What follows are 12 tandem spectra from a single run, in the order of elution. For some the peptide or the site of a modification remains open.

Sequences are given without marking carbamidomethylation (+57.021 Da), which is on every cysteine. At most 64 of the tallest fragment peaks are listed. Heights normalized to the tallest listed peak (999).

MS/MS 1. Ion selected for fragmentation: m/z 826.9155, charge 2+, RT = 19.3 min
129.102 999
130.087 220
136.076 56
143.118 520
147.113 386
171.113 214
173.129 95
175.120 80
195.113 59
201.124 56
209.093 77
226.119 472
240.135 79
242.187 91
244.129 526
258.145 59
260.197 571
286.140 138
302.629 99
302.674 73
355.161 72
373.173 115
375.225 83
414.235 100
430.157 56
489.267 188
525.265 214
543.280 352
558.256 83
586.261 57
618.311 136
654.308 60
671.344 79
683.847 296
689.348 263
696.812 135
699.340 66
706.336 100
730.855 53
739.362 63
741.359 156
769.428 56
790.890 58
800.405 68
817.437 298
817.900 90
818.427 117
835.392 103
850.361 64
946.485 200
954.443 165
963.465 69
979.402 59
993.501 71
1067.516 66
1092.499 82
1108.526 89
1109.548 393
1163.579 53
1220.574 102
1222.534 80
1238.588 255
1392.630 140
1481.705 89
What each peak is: 129.102 (y1-H2O+) | 260.197 (y2+) | 244.129 (DK internal) | 143.118 (a2+) | 1109.548 (y9+) | 147.113 (y1+) | 543.280 (b5+) | 817.437 (y7+) | 683.847 (y11++) | 689.348 (y6+) | 1238.588 (y10+) | 130.087 (y1-NH3+) | 171.113 (b2+) | 525.265 (b5-H2O+) | 946.485 (y8+) | 489.267 (y4+) | 741.359 (y12++) | 1392.630 (b12+) | 286.140 (b3+) | 618.311 (y5+) | 696.812 (b12++) | 373.173 (DKE internal) | 835.392 (b7+) | 1220.574 (y10-H2O+) | 706.336 (b6+) | 414.235 (b4+) | 242.187 (y2-H2O+) | 817.900 (parent-NH3++) | 1481.705 (y12+) | 375.225 (y3+) | 671.344 (y6-H2O+) | 355.161 (DKE-H2O internal) | 258.145 (a3+) | 790.890 (y13++) | 136.076 (immonium Y) | 430.157 (AEND internal)
Best hit: AVDKEYEKAENDLK as its M+1 isotope
Reliability: 99%
Alternative assignments: none in contention
Chemical formula: C71H114N18O27 | From protein: 26s protease regulatory subunit s10b (EmuJ_000440700, A0A068XY68) | Protein positions: 42-55 | Protein's organism: Echinococcus multilocularis

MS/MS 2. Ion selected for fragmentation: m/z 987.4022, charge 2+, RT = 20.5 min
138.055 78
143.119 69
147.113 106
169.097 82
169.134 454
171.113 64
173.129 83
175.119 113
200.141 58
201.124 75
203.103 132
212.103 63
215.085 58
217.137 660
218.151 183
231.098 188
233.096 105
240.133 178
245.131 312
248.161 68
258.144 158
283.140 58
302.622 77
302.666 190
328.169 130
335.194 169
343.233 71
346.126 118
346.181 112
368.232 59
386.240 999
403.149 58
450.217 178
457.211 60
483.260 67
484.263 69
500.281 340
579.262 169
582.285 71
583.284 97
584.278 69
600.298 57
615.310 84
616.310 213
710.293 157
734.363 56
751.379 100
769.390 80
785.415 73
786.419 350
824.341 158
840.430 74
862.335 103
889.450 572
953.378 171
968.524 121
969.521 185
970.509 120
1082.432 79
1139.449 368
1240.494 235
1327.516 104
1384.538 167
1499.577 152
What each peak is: 217.137 (a2+) | 1139.449 (y10+) | 245.131 (b2+) | 1240.494 (y11+) | 450.217 (y4+) | 953.378 (y8+) | 335.194 (y3+) | 579.262 (y5+) | 1384.538 (y13+) | 824.341 (y7+) | 710.293 (y6+) | 1499.577 (y14+) | 328.169 (b3-H2O+) | 346.126 (TEN(+0.98) internal) | 346.181 (b3+) | 147.113 (y1+) | 1327.516 (y12+) | 1082.432 (y9+) | 248.161 (y2+) | 457.211 (b4-H2O+)
Best hit: IMTEN(+0.98)GSTGEENMEDSTK
Reliability: 90%
Alternative assignments: none in contention
Chemical formula: C76H124N20O37S2 | Error: +1.1 ppm | From protein: Coatomer subunit beta (EmuJ_000777200, A0A068Y5X9) | Protein positions: 518-535 | Protein's organism: Echinococcus multilocularis

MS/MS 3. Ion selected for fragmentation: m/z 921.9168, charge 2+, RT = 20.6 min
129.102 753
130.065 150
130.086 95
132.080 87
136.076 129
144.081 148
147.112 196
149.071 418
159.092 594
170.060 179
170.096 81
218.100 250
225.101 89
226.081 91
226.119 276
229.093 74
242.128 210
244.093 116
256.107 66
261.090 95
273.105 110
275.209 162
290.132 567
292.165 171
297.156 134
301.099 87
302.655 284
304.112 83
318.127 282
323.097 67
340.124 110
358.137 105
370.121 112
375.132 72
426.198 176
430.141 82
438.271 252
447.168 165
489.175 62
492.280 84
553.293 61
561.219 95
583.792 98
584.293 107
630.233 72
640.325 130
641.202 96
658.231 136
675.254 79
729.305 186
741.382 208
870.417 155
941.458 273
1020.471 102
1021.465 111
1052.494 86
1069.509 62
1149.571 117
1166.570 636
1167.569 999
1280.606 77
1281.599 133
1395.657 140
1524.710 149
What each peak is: 1167.569 (y10+ isotope) | 129.102 (y1-H2O+) | 1166.570 (y10+) | 159.092 (immonium W) | 290.132 (a2+) | 318.127 (b2+) | 941.458 (y8+) | 438.271 (y3+) | 741.382 (y6+) | 147.112 (y1+) | 426.198 (PQAE internal) | 447.168 (b3+) | 275.209 (y2+) | 870.417 (y7+) | 658.231 (b5-NH3+) | 297.156 (PQA internal) | 1281.599 (y11+ isotope) | 640.325 (y5+) | 136.076 (immonium Y) | 340.124 (ENN-H2O internal) | 584.293 (y10++ isotope) | 358.137 (ENN internal) | 583.792 (y10++) | 561.219 (b4+) | 130.086 (y1-NH3+) | 1052.494 (y9-NH3+) | 304.112 (TSD internal) | 675.254 (b5+) | 1280.606 (y11+) | 375.132 (MEN internal) | 1069.509 (y9+) | 489.175 (MENN internal) | 553.293 (y4+)
Best hit: WMENNPQAETSDYKK as its M+2 isotope
Reliability: 99%
Alternative assignments: none in contention
Chemical formula: C79H117N21O28S

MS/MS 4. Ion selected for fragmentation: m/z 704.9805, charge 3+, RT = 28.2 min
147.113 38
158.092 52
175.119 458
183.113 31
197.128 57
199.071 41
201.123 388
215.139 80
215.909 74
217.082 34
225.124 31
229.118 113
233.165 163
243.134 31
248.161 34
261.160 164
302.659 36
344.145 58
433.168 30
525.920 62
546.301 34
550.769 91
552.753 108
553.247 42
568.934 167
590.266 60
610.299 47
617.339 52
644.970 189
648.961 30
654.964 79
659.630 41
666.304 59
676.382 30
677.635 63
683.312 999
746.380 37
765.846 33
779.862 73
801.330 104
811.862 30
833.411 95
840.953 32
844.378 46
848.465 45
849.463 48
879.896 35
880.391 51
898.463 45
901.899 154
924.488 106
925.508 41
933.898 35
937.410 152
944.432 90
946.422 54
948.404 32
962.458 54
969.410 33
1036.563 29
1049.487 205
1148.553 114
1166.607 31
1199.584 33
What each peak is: 683.312 (parent-CH4SO+++) | 175.119 (y1+) | 201.123 (a2+) | 229.118 (b2+) | 801.330 (y7-CH4SO+) | 550.769 (b9++) | 944.432 (b8+) | 590.266 (y14+++) | 666.304 (y16+++) | 344.145 (b3+) | 158.092 (y1-NH3+) | 933.898 (y15-NH3++) | 969.410 (b16++) | 948.404 (y8-CH4SO+) | 811.862 (y13-NH3++) | 433.168 (y7++)
Best hit: DLDESLRDRFPGCM(+15.99)NDR as its M+1 isotope
Reliability: 75%
Alternative assignments: another sequence or form, probability 25%

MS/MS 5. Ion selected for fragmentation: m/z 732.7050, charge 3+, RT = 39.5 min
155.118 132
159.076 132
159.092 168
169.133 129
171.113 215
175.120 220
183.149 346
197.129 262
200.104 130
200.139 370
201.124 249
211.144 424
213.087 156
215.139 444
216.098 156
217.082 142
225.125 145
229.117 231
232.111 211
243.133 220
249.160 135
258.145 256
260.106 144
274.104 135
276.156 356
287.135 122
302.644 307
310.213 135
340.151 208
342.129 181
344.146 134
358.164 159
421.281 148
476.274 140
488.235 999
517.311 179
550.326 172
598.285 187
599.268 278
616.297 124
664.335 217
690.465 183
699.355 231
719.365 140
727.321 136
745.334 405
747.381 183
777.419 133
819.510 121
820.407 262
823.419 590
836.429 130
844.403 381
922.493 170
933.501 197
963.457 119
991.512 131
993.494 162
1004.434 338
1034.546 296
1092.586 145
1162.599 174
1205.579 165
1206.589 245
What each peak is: 488.235 (y4+) | 745.334 (y6+) | 844.403 (y7+) | 276.156 (y2+) | 1004.434 (y8+) | 599.268 (y5-NH3+) | 258.145 (y2-H2O+) | 171.113 (b2+) | 598.285 (y5-H2O+) | 690.465 (b7+) | 342.129 (PDE internal) | 550.326 (PPLLE internal) | 421.281 (PPLL internal) | 1092.586 (b11+) | 727.321 (y6-H2O+) | 274.104 (ASD internal) | 616.297 (y5+) | 819.510 (b8+) | 963.457 (y17++)
Best hit: LGVPPLLEASDVCVEQPDEK as its M+1 isotope
Reliability: 99%
Alternative assignments: none in contention
Chemical formula: C95H155N23O34S | From protein: Spectrin beta chain (EmuJ_000849000, A0A068YF82) | Protein positions: 231-250 | Protein's organism: Echinococcus multilocularis

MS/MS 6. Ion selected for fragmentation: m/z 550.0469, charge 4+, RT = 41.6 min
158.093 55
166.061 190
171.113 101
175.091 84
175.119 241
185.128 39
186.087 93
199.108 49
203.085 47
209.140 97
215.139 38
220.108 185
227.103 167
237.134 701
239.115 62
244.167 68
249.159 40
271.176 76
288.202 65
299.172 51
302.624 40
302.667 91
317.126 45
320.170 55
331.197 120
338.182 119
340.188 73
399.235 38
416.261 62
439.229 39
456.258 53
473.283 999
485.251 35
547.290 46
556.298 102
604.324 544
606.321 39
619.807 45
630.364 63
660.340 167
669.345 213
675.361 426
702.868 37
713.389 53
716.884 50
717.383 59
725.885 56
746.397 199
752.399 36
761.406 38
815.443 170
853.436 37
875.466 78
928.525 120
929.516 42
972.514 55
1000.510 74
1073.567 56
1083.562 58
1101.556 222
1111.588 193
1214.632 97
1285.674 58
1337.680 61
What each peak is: 473.283 (y4+) | 237.134 (b2+) | 604.324 (y5+) | 675.361 (y6+) | 175.119 (y1+) | 669.345 (b11++) | 746.397 (y7+) | 1111.588 (b9+) | 660.340 (b11-H2O++) | 227.103 (EP internal) | 338.182 (b3+) | 556.298 (b9++) | 209.140 (a2+) | 186.087 (GQ internal) | 302.667 (y5++) | 175.091 (AM-CO internal) | 271.176 (y2-NH3+) | 340.188 (LEP internal) | 288.202 (y2+) | 416.261 (y3+) | 239.115 (HT internal) | 1337.680 (b11+) | 717.383 (b12-H2O++ isotope) | 725.885 (b12++) | 320.170 (b3-H2O+) | 158.093 (y1-NH3+) | 456.258 (y4-NH3+) | 299.172 (GQL internal) | 716.884 (b12-H2O++) | 199.108 (EP-CO internal) | 203.085 (AM internal) | 547.290 (b9-H2O++) | 317.126 (MGQ internal) | 185.128 (LA internal) | 761.406 (b13++) | 399.235 (y3-NH3+) | 853.436 (b15-H2O++) | 752.399 (b13-H2O++) | 485.251 (b4+)
Best hit: VHTFIDRLEPELAAMGQLR as its M+1 isotope
Reliability: 99%
Alternative assignments: none in contention
Chemical formula: C97H158N28O28S | From protein: Phosphatidylinositol-3-phosphatase SAC1 (EmuJ_001151400, A0A068YNK7) | Protein positions: 379-397 | Protein's organism: Echinococcus multilocularis

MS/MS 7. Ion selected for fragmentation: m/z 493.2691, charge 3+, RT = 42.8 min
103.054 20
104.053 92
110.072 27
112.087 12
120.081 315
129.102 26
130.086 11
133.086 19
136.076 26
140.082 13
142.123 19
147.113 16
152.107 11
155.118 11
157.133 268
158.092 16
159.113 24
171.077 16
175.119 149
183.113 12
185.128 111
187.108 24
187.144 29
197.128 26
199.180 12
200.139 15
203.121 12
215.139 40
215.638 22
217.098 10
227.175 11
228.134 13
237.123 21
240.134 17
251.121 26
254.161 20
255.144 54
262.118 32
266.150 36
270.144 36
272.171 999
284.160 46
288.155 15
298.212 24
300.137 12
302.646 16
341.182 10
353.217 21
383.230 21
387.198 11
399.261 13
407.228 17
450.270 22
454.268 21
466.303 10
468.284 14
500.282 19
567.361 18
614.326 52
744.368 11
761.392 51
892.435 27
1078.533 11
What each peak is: 272.171 (y2+) | 120.081 (immonium F) | 157.133 (a2+) | 175.119 (y1+) | 185.128 (b2+) | 104.053 (immonium M) | 255.144 (y2-NH3+) | 614.326 (y5+) | 761.392 (y6+) | 215.139 (LT internal) | 270.144 (TSV-H2O internal) | 262.118 (FN internal) | 187.144 (LT-CO internal) | 892.435 (y7+) | 197.128 (LT-H2O internal) | 159.113 (SV-CO internal) | 298.212 (b3+) | 187.108 (SV internal) | 254.161 (y2-H2O+) | 500.282 (y4+) | 158.092 (y1-NH3+) | 200.139 (NL-CO internal) | 288.155 (TSV internal) | 468.284 (b5-H2O+) | 228.134 (NL internal) | 399.261 (b4+) | 112.087 (immonium R-NH3) | 199.180 (IL-CO internal) | 744.368 (y6-NH3+) | 387.198 (y3+) | 1078.533 (y9+) | 227.175 (IL internal)
Best hit: AILTSVMFNLDPR as its M+1 isotope
Reliability: 99%
Alternative assignments: none in contention
Chemical formula: C66H109N17O19S | From protein: Fatty acid amide hydrolase 1 (EmuJ_000743700, A0A068YC55) | Protein positions: 305-317 | Protein's organism: Echinococcus multilocularis

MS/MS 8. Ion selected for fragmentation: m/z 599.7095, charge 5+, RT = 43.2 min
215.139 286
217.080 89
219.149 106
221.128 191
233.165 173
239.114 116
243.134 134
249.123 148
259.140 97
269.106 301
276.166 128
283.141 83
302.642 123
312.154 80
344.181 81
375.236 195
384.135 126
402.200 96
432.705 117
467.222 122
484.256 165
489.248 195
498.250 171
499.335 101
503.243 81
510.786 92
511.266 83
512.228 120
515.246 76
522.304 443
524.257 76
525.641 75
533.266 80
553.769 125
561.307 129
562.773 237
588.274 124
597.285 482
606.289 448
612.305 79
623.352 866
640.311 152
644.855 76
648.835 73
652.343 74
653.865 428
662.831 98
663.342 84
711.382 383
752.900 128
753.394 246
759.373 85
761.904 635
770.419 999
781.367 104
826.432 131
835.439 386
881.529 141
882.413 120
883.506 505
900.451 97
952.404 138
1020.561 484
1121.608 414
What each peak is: 770.419 (y6+) | 623.352 (y5+) | 761.904 (y13++) | 883.506 (y7+) | 1020.561 (y8+) | 597.285 (b11-H2O++) | 606.289 (b11++) | 522.304 (y4+) | 653.865 (y11++) | 1121.608 (y9+) | 835.439 (y14++) | 711.382 (y12++) | 269.106 (b2+) | 215.139 (TL internal) | 753.394 (y6-NH3+) | 562.773 (b10++) | 489.248 (b9-H2O++) | 375.236 (y3+) | 221.128 (FT-CO internal) | 498.250 (b9++) | 249.123 (FT internal) | 243.134 (LE internal) | 826.432 (y14-H2O++) | 561.307 (y9++) | 752.900 (y13-H2O++) | 276.166 (y2+) | 384.135 (b3+) | 553.769 (b10-H2O++) | 512.228 (b4+) | 882.413 (b8+) | 432.705 (b8-H2O++) | 239.114 (TH internal) | 781.367 (b7+) | 662.831 (b12++) | 259.140 (y2-NH3+) | 402.200 (TDGK internal) | 510.786 (y8++) | 217.080 (ES internal) | 344.181 (TLE internal) | 644.855 (y11-H2O++)
Best hit: HMDKPTATLESLFTDGKTHLFTFVTR as its M+1 isotope
Reliability: 99%
Alternative assignments: none in contention
Chemical formula: C135H209N35O40S | From protein: Calnexin (EmuJ_000875100, A0A068YFY2) | Protein positions: 208-233 | Protein's organism: Echinococcus multilocularis

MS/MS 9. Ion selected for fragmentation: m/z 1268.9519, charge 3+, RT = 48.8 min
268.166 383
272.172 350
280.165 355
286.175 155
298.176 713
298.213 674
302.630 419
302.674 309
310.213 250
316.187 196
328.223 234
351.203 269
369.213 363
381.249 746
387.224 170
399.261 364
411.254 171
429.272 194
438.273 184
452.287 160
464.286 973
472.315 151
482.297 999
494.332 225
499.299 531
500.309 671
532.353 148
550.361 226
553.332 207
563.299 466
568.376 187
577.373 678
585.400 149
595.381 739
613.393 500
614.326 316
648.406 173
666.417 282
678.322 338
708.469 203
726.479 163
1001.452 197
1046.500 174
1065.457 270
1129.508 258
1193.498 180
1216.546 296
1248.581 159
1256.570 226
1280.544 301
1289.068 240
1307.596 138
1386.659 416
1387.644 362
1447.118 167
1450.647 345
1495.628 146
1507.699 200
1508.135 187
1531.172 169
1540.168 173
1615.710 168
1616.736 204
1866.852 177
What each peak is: 482.297 (b5-H2O+) | 381.249 (b4-H2O+) | 595.381 (b6-H2O+) | 298.176 (LTT-H2O internal) | 298.213 (b3+) | 500.309 (b5+) | 499.299 (y4-CH4SO+) | 613.393 (b6+) | 563.299 (y4+) | 1386.659 (y14-CH4SO+) | 399.261 (b4+) | 1450.647 (y14+) | 678.322 (y5+) | 614.326 (y5-CH4SO+) | 1280.544 (y12+) | 1216.546 (y12-CH4SO+) | 1065.457 (y9+) | 310.213 (LLT-H2O internal) | 1289.068 (y24++) | 328.223 (LLT internal) | 708.469 (b7-H2O+) | 316.187 (LTT internal) | 429.272 (LLTT internal) | 1193.498 (y11+) | 1866.852 (y18-CH4SO+) | 1531.172 (y29-NH3++) | 1447.118 (y27++) | 726.479 (b7+) | 472.315 (a5+) | 585.400 (a6+) | 1495.628 (y28-NH3++)
Best hit: ALLTTLLANTNTPMAFAEHLN(+0.98)DGLSGAGTNDDQLM(+15.99)R as its M+1 isotope
Reliability: 50%
Alternative assignments: ALLTTLLANTNTPMAFAEHLNDGLSGAGTNDDQLM(+15.99)R as its M+2 isotope, probability 30%; another sequence or form, probability 20%
Either deamidation, or the instrument picked a heavier isotope.
From protein: Annexin (EmuJ_000041200, A0A087VWP5) | Protein positions: 265-300 | Protein's organism: Echinococcus multilocularis

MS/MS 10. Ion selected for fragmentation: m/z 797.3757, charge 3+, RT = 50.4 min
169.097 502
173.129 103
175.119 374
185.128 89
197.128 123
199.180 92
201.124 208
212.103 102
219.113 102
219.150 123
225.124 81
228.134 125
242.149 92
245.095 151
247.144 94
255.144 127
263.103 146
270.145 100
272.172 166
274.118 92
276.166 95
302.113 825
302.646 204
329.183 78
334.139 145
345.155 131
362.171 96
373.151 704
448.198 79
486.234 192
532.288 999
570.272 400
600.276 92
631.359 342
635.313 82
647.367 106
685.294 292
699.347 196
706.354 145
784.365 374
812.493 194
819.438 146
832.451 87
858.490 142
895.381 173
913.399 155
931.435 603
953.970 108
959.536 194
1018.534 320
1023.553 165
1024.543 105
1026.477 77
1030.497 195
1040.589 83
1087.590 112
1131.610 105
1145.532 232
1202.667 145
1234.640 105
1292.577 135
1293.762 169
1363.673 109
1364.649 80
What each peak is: 931.435 (y7+) | 570.272 (y4+) | 784.365 (y6+) | 175.119 (y1+) | 685.294 (y5+) | 1145.532 (y9+) | 1030.497 (y8+) | 895.381 (b9-H2O+) | 913.399 (b9+) | 334.139 (AFD internal) | 1292.577 (y10+) | 362.171 (FDV internal) | 276.166 (y2+) | 242.149 (b2+) | 225.124 (b2-NH3+) | 329.183 (a3+) | 1026.477 (b10+)
Best hit: QLDPNSNGSIAFDVFVDYMTR as its M+1 isotope
Reliability: 99%
Alternative assignments: none in contention
Chemical formula: C105H157N27O35S | From protein: Alpha actinin sarcomeric (EmuJ_000856100, A0A068Y8Y2) | Protein positions: 816-836 | Protein's organism: Echinococcus multilocularis

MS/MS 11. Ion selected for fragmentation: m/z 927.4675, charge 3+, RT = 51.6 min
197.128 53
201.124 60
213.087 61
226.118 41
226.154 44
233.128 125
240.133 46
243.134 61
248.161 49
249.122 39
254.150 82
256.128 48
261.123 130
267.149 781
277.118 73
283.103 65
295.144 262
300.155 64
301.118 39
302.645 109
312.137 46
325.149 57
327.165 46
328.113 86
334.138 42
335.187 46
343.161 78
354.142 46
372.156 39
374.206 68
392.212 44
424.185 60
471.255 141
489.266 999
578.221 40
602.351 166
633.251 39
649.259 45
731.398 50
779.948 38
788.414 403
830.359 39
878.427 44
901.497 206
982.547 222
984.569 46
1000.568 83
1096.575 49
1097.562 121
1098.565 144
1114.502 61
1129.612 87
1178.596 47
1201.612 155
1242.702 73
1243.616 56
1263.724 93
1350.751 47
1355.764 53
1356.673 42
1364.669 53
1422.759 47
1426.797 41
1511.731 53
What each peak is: 489.266 (y5+) | 267.149 (a2+) | 788.414 (y8+) | 295.144 (b2+) | 982.547 (y10-H2O+) | 901.497 (y9+) | 602.351 (y6+) | 471.255 (y5-H2O+) | 1129.612 (y11+) | 1000.568 (y10+) | 343.161 (PGST internal) | 277.118 (FE internal) | 1242.702 (y12+) | 374.206 (y4-H2O+) | 300.155 (LGE internal) | 243.134 (LE internal) | 424.185 (b3+) | 1355.764 (y13+) | 731.398 (y7+) | 248.161 (y2+) | 1178.596 (y22++) | 335.187 (y3+) | 649.259 (b6-NH3+) | 392.212 (y4+) | 334.138 (FEG internal) | 1426.797 (y14+) | 578.221 (b5-NH3+) | 249.122 (FE-CO internal)
Best hit: FFEGNAQQMYHALLEVLGELPGSTK as its M+1 isotope
Reliability: 98%
Alternative assignments: none in contention
Chemical formula: C126H191N31O38S | From protein: hydroxyacylglutathione hydrolase (EmuJ_000704000, A0A068Y8E0) | Protein positions: 167-191 | Protein's organism: Echinococcus multilocularis

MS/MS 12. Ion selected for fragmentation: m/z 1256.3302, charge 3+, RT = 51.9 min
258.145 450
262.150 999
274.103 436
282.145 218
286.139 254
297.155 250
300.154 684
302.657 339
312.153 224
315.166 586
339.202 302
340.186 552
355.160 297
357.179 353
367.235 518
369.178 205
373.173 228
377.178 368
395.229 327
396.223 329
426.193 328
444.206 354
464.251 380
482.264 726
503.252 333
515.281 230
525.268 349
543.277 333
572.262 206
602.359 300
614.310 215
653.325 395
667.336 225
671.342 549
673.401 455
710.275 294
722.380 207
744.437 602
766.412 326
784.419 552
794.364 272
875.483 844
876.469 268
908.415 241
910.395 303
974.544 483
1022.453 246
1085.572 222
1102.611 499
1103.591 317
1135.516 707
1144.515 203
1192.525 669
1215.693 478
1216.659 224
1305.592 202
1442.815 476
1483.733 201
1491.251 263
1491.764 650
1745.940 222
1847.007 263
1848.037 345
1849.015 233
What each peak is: 875.483 (y8+) | 744.437 (y7+) | 315.166 (SVQ internal) | 784.419 (b8+) | 340.186 (PLE internal) | 671.342 (b7+) | 1102.611 (y10+) | 974.544 (y9+) | 1215.693 (y11+) | 1442.815 (y13+) | 673.401 (y6+) | 274.103 (GES internal) | 653.325 (b7-H2O+) | 444.206 (b5+) | 357.179 (b4+) | 525.268 (b6-H2O+) | 543.277 (b6+) | 503.252 (PLEY internal) | 426.193 (b5-H2O+) | 766.412 (b8-H2O+) | 339.202 (QIP internal) | 602.359 (y5+) | 1847.007 (y17+) | 286.139 (VGE internal) | 297.155 (SVQ-H2O internal) | 515.281 (a6+) | 373.173 (VGES internal) | 1745.940 (y16+) | 1085.572 (y10-NH3+)
Best hit: AVGESVQIPLEYYQNNITGFVNLLQVMAANNVKK as its M+2 isotope
Reliability: 50%
Alternative assignments: AVGESVQIPLEYYQN(+0.98)NITGFVNLLQVMAANNVKK as its M+1 isotope, probability 15%; AVGESVQIPLEYYQNN(+0.98)ITGFVNLLQVMAANNVKK as its M+1 isotope, probability 15%; another sequence or form, probability 20%
Either deamidation, or the instrument picked a heavier isotope.
From protein: UDP-glucose 4-epimerase (EmuJ_000984800, A0A068YIL7) | Protein positions: 92-125 | Protein's organism: Echinococcus multilocularis

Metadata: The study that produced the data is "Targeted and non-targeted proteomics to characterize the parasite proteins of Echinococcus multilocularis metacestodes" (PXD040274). Organism(s): Echinococcus multilocularis. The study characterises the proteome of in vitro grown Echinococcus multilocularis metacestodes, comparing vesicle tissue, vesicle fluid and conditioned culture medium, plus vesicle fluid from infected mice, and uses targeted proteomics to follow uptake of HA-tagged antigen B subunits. Experimental condition: material: metacestode vesicle tissue; method: nanoLC C18, Q Exactive, data-dependent label-free. The proteins were cleaved with trypsin. The peptide ions were fragmented by HCD.